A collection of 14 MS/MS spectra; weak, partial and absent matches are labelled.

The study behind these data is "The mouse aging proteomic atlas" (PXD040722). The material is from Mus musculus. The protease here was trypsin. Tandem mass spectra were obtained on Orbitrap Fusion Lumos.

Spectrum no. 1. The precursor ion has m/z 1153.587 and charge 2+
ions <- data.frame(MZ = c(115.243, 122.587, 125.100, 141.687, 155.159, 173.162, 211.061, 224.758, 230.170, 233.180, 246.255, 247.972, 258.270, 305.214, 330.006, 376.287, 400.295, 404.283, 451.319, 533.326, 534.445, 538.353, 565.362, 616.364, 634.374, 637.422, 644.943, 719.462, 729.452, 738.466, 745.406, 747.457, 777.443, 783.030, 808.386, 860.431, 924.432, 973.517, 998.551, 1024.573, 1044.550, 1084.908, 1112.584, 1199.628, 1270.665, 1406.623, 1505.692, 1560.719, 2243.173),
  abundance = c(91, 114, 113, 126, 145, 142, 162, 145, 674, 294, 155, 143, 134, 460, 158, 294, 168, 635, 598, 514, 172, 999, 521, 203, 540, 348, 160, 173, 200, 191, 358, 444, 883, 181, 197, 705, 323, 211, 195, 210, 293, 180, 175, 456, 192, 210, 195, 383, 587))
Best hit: [+304.2071]-VETLPGSC[+45.9877]GTSFPDNK[+304.2071] 0.90
Peaks accounted for: 305.214 -> tag ion | 376.287 -> a1 | 404.283 -> b1 | 451.319 -> y1 | 533.326 -> b2 | 565.362 -> y2 | 616.364 -> b3-H2O | 634.374 -> b3 | 719.462 -> a4 | 729.452 -> b4-H2O | 747.457 -> b4 | 777.443 -> y4 | 1112.584 -> y7

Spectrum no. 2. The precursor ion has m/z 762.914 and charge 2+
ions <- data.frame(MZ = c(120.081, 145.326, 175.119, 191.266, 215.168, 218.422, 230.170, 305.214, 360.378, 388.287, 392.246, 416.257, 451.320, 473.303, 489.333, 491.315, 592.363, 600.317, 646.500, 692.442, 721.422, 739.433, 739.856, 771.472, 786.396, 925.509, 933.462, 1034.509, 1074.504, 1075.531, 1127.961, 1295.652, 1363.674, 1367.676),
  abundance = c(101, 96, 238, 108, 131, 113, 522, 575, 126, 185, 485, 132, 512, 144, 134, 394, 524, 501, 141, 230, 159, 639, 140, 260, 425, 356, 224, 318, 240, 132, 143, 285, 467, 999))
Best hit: [+304.2071]-SVTFWC[+45.9877]K[+304.2071] 0.90
Peaks accounted for: 120.081 -> immonium F | 305.214 -> tag ion | 392.246 -> b1 | 451.320 -> y1 | 473.303 -> b2-H2O | 491.315 -> b2 | 592.363 -> b3 | 600.317 -> y2 | 721.422 -> b4-H2O | 739.433 -> b4 | 786.396 -> y3 | 925.509 -> b5 | 933.462 -> y4 | 1034.509 -> y5 | 1074.504 -> b6

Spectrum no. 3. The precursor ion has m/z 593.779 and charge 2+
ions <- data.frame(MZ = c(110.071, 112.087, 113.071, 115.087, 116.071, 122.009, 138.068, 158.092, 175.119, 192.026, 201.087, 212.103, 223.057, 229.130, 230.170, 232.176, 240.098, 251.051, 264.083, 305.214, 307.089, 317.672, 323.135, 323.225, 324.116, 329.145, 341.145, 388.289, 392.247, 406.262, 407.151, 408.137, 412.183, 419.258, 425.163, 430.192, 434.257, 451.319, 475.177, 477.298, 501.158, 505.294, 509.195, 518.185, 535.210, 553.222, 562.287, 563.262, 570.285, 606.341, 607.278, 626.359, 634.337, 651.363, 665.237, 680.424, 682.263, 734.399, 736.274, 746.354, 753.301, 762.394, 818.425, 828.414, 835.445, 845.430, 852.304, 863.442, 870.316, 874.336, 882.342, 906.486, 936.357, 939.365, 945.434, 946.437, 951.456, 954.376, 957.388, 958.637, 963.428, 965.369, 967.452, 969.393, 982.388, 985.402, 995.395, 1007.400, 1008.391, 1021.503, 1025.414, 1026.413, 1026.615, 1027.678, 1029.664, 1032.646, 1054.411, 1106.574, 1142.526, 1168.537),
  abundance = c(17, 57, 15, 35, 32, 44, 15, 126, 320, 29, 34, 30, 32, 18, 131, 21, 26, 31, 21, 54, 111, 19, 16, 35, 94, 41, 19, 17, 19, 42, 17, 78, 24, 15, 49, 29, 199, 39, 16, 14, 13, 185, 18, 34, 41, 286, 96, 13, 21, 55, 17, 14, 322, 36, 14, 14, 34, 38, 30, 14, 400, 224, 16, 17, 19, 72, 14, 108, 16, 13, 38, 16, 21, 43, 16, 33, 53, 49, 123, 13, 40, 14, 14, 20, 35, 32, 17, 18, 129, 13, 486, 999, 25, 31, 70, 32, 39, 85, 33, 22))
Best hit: [+304.2071]-EAEQTC[+45.9877]R 0.90
Peaks accounted for: 112.087 -> immonium R-NH3 | 158.092 -> y1-NH3 | 175.119 -> y1 | 201.087 -> int. AE | 223.057 -> int. TC[+45.9877]-CO | 251.051 -> int. TC[+45.9877] | 305.214 -> tag ion | 307.089 -> y2-NH3 | 324.116 -> y2 | 329.145 -> int. AEQ | 406.262 -> a1 | 407.151 -> y3-H2O | 408.137 -> y3-NH3 | 425.163 -> y3 | 430.192 -> int. AEQT | 434.257 -> b1 | 477.298 -> a2 | 505.294 -> b2 | 535.210 -> y4-H2O | 553.222 -> y4 | 606.341 -> a3 | 634.337 -> b3 | 665.237 -> y5-NH3 | 682.263 -> y5 | 734.399 -> a4 | 736.274 -> y6-NH3 | 753.301 -> y6 | 762.394 -> b4 | 835.445 -> a5 | 845.430 -> b5-H2O | 863.442 -> b5

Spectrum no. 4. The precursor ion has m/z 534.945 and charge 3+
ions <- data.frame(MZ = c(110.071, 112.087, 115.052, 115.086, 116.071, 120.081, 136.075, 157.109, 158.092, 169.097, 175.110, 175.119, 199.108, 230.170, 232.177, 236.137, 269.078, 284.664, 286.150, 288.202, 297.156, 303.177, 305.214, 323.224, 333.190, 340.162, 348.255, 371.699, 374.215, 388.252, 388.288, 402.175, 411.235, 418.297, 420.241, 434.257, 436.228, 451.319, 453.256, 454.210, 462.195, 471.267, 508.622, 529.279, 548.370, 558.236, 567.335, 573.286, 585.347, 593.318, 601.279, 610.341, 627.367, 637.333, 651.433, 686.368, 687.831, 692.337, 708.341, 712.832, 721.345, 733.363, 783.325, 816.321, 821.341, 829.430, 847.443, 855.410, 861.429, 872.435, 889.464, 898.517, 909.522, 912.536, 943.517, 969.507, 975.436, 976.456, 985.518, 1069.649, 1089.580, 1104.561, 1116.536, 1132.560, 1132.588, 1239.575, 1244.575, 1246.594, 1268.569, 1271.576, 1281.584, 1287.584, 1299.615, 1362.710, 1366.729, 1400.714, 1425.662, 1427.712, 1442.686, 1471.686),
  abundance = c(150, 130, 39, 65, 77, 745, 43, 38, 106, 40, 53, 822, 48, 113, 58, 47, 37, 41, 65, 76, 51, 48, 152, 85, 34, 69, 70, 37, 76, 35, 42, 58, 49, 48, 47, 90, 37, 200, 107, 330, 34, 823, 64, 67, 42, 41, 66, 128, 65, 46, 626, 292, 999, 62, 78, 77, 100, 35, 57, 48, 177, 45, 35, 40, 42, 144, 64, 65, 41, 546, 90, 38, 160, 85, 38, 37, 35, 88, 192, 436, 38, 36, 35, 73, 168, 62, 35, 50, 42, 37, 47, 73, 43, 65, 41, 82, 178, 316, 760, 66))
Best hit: [+304.2071]-C[+45.9877]FIFDRPAQR 0.90
Peaks accounted for: 112.087 -> immonium R-NH3 | 120.081 -> immonium F | 157.109 -> y1-H2O | 158.092 -> y1-NH3 | 169.097 -> int. PA | 175.119 -> y1 | 236.137 -> y4^2 | 286.150 -> y2-NH3 | 297.156 -> int. PAQ | 303.177 -> y2 | 305.214 -> tag ion | 371.699 -> y6^2 | 374.215 -> y3 | 436.228 -> y7-H2O^2 | 453.256 -> y4-H2O | 454.210 -> b1 | 471.267 -> y4 | 573.286 -> a2 | 601.279 -> b2 | 610.341 -> y5-NH3 | 627.367 -> y5 | 686.368 -> a3 | 861.429 -> b4 | 872.435 -> y7-NH3 | 889.464 -> y7 | 976.456 -> b5 | 985.518 -> y8-NH3 | 1104.561 -> a6 | 1132.560 -> b6 | 1132.588 -> y9-NH3

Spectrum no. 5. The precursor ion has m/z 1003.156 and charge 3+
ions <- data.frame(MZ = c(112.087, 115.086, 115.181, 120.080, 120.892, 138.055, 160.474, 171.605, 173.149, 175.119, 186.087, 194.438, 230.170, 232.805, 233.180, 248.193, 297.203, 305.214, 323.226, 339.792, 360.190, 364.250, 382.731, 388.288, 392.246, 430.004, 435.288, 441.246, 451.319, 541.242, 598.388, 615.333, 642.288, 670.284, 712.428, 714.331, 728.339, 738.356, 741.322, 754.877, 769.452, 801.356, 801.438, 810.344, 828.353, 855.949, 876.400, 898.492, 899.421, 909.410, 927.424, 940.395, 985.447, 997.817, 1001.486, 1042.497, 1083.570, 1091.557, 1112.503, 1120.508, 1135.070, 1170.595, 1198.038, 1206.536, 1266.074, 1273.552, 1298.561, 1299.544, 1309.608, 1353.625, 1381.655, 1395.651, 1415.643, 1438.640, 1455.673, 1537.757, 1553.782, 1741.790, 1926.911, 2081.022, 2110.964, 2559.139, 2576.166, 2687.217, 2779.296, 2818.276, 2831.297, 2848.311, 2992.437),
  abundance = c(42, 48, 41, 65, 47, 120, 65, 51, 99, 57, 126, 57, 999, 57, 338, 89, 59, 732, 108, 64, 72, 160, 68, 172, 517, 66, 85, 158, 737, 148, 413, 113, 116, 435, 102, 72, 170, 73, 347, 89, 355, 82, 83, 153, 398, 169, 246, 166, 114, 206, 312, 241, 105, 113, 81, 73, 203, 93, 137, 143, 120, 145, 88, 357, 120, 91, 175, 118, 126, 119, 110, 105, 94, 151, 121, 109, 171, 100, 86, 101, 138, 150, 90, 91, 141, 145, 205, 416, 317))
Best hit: [+304.2071]-SC[+45.9877]EASVGQGERPSASQGQEGNFK[+304.2071] 0.90
Peaks accounted for: 112.087 -> immonium R-NH3 | 120.080 -> immonium F | 305.214 -> tag ion | 364.250 -> a1 | 392.246 -> b1 | 451.319 -> y1 | 541.242 -> b2 | 598.388 -> y2 | 642.288 -> a3 | 670.284 -> b3 | 712.428 -> y3 | 741.322 -> b4 | 769.452 -> y4 | 810.344 -> b5-H2O | 828.353 -> b5 | 898.492 -> y5 | 899.421 -> a6 | 909.410 -> b6-H2O | 927.424 -> b6 | 1083.570 -> y7 | 1112.503 -> b8 | 1298.561 -> b10 | 1553.782 -> y12 | 2081.022 -> y17

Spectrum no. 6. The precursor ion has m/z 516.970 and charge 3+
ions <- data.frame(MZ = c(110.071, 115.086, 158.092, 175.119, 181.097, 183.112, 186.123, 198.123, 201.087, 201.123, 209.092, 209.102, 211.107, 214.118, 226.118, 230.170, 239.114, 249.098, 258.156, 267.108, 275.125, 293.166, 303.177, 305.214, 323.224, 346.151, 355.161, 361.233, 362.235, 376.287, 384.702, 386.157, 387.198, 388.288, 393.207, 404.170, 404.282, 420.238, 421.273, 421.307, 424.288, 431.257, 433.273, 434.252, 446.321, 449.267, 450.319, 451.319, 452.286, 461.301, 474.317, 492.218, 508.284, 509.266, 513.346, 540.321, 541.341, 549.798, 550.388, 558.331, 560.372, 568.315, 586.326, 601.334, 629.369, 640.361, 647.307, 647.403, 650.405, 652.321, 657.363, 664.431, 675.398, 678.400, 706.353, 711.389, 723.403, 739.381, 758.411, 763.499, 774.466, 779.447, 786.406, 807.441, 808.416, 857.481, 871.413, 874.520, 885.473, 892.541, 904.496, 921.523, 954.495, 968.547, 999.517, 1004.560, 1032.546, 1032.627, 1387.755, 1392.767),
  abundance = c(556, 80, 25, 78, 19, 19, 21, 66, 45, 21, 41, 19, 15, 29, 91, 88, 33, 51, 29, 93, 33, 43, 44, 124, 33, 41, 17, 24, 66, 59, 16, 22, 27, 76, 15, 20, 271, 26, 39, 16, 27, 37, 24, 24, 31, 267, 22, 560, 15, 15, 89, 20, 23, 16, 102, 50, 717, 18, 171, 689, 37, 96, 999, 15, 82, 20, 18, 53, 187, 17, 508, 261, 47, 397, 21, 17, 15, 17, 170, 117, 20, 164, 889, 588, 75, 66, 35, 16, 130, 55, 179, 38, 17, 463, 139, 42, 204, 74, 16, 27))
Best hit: (tmtpro)-GSHAEVNVK(tmtpro) 0.99
Backbone bonds with an ion: 8 of 8
Peaks accounted for: 110.071 -> immonium H | 186.123 -> int. VN-CO | 201.087 -> int. AE | 209.102 -> int. HA | 214.118 -> int. VN | 305.214 -> tag ion | 362.235 -> b1 | 384.702 -> b5-H2O^2 | 421.273 -> a2 | 431.257 -> b2-H2O | 449.267 -> b2 | 451.319 -> y1 | 549.798 -> b8^2 | 550.388 -> y2 | 558.331 -> a3 | 568.315 -> b3-H2O | 586.326 -> b3 | 629.369 -> a4 | 647.403 -> y3-NH3 | 657.363 -> b4 | 664.431 -> y3 | 758.411 -> a5 | 763.499 -> y4 | 786.406 -> b5 | 857.481 -> a6 | 885.473 -> b6 | 892.541 -> y5 | 999.517 -> b7

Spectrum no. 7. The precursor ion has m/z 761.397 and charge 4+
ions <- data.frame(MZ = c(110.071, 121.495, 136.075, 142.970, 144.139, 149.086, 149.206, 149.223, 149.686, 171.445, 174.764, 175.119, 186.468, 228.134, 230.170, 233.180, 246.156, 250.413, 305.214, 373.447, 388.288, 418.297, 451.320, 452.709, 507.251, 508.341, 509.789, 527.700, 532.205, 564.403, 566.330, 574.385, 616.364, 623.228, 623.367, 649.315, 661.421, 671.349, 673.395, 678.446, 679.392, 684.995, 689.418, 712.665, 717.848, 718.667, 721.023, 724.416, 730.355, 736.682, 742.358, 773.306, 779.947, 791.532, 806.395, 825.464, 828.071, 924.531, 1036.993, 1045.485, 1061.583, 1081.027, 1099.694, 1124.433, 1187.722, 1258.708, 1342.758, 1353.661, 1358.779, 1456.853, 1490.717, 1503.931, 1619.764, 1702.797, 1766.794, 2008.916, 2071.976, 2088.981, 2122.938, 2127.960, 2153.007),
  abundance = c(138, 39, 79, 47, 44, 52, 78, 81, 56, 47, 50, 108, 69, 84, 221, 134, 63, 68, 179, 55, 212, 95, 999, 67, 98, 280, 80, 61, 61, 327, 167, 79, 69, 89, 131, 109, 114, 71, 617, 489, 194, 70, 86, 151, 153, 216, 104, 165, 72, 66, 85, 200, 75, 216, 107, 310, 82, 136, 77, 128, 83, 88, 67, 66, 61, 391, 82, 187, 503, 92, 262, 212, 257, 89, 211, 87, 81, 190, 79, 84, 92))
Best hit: not identified

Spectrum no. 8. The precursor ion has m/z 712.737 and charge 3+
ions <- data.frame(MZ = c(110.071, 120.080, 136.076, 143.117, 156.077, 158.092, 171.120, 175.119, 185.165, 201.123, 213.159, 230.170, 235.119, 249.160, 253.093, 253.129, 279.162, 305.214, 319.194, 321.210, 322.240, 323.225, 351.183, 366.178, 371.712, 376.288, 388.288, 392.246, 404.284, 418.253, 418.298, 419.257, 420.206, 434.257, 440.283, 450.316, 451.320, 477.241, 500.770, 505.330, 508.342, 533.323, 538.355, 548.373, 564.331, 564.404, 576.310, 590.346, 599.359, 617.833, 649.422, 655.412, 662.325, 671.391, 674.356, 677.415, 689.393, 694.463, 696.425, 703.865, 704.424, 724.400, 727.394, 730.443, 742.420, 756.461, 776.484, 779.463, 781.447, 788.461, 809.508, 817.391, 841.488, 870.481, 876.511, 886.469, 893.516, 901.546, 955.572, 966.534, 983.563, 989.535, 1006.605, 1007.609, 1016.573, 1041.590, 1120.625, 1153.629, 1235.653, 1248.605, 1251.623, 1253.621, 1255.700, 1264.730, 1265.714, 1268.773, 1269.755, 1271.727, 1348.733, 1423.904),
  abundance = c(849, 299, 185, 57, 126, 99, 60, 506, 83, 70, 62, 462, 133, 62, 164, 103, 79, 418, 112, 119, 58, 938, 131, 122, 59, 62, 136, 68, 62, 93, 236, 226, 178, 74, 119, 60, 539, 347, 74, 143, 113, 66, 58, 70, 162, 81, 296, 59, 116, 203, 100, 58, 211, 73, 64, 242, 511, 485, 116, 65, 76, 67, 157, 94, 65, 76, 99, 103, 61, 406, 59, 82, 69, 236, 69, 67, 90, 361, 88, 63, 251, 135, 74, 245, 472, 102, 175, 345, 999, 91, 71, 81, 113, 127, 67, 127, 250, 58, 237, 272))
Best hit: unidentified

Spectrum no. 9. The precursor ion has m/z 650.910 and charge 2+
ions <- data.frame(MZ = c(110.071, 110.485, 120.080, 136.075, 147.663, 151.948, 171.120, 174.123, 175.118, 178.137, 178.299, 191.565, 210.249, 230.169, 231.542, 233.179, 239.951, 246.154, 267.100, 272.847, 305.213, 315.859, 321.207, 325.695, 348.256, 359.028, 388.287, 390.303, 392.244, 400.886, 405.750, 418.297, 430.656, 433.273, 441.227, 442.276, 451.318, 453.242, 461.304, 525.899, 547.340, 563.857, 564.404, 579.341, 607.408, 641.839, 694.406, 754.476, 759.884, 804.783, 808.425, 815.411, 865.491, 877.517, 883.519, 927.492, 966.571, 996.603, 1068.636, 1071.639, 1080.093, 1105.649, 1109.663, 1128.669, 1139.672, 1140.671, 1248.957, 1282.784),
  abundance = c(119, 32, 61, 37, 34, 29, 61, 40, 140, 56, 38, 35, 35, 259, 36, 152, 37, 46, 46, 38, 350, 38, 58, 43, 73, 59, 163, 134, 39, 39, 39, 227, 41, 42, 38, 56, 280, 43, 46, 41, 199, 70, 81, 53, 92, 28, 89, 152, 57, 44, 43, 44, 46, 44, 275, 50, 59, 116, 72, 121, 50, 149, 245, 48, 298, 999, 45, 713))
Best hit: no confident match

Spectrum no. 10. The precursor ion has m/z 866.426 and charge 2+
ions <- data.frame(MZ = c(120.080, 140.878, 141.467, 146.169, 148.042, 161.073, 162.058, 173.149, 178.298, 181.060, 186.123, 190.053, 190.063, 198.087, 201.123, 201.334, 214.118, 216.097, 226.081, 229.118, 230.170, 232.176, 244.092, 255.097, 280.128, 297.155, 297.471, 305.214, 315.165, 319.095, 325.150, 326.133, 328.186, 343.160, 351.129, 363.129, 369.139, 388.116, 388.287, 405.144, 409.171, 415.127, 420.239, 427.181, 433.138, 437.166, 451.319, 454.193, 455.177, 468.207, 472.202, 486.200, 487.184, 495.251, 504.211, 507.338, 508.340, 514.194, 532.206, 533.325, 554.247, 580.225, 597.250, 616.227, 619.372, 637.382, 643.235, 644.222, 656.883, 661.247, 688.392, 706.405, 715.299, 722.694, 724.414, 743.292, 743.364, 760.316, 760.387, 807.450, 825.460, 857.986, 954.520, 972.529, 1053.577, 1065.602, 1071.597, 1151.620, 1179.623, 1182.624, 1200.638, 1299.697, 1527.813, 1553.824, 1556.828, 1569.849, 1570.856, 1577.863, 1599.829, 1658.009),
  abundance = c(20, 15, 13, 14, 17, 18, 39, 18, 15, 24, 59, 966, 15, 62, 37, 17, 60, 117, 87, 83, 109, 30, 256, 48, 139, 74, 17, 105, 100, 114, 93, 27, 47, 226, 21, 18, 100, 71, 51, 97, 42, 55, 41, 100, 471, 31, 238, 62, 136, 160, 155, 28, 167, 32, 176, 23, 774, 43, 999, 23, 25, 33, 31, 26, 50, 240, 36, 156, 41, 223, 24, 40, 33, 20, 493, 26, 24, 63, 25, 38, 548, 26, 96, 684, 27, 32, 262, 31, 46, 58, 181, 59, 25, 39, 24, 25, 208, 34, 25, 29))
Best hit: unknown

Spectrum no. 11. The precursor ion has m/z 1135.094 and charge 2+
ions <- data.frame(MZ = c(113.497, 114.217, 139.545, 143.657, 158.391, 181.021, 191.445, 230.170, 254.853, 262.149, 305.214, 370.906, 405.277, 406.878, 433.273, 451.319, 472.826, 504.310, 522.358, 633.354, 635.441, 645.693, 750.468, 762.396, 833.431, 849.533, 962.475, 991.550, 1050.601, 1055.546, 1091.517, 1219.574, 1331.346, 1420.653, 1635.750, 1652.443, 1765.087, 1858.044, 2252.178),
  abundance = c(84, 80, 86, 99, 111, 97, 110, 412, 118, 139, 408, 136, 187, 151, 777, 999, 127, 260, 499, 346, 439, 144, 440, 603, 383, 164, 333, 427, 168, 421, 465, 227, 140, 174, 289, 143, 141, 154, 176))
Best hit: unknown

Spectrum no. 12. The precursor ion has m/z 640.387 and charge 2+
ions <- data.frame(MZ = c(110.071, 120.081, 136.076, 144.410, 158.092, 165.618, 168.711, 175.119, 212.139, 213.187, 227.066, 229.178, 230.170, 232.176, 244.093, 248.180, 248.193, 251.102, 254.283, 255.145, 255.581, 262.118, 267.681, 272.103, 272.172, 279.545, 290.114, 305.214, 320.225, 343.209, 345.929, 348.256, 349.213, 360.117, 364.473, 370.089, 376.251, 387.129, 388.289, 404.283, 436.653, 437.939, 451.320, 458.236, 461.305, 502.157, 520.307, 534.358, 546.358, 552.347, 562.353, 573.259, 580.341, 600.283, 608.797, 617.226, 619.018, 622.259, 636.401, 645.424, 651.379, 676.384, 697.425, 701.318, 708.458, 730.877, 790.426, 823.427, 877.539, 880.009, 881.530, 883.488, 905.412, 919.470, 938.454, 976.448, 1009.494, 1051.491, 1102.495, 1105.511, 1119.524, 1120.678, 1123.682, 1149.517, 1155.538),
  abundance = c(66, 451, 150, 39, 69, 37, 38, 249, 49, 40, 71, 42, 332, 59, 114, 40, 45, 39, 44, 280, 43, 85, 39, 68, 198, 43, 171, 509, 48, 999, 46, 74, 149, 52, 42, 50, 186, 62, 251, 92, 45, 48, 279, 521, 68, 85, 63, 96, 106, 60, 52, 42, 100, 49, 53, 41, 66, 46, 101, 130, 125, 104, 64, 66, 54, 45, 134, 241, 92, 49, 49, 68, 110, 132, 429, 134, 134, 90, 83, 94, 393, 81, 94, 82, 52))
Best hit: unknown

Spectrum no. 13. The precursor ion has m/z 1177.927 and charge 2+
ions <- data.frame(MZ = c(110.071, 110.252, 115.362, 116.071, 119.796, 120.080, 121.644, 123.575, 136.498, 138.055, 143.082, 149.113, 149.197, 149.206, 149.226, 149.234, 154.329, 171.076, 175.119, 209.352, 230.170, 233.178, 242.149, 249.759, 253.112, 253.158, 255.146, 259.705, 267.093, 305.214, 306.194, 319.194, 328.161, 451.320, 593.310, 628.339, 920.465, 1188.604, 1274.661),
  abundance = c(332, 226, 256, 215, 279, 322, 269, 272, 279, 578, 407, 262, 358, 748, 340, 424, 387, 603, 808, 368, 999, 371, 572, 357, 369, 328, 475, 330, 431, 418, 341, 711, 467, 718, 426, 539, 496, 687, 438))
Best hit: unidentified

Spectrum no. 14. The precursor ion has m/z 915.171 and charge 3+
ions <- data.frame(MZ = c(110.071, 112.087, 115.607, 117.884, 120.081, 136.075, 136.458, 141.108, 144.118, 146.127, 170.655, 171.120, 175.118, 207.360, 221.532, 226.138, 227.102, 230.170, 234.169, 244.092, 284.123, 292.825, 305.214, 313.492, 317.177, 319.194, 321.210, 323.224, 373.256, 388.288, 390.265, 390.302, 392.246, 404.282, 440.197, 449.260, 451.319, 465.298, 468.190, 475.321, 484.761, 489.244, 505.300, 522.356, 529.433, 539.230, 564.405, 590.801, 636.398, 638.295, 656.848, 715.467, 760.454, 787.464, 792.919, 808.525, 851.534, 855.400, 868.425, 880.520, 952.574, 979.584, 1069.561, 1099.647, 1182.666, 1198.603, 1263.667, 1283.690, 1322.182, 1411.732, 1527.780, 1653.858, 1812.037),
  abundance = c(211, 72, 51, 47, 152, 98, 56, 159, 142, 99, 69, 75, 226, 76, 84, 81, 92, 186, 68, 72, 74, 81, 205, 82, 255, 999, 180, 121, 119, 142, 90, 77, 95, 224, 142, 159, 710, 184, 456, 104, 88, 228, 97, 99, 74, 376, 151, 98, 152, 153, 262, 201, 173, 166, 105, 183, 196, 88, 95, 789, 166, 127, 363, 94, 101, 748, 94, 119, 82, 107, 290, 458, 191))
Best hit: (tmtpro)-AVIGDHGDEIFSVFGSPFLK(tmtpro) 0.95
Backbone bonds with an ion: 10 of 19
Peaks accounted for: 110.071 -> immonium H | 120.081 -> immonium F | 305.214 -> tag ion | 449.260 -> b6^2 | 451.319 -> y1 | 475.321 -> b2 | 564.405 -> y2 | 590.801 -> b9-H2O^2 | 760.454 -> b5 | 808.525 -> y4 | 952.574 -> y6 | 1069.561 -> b8 | 1099.647 -> y7 | 1198.603 -> b9 | 1527.780 -> b12-H2O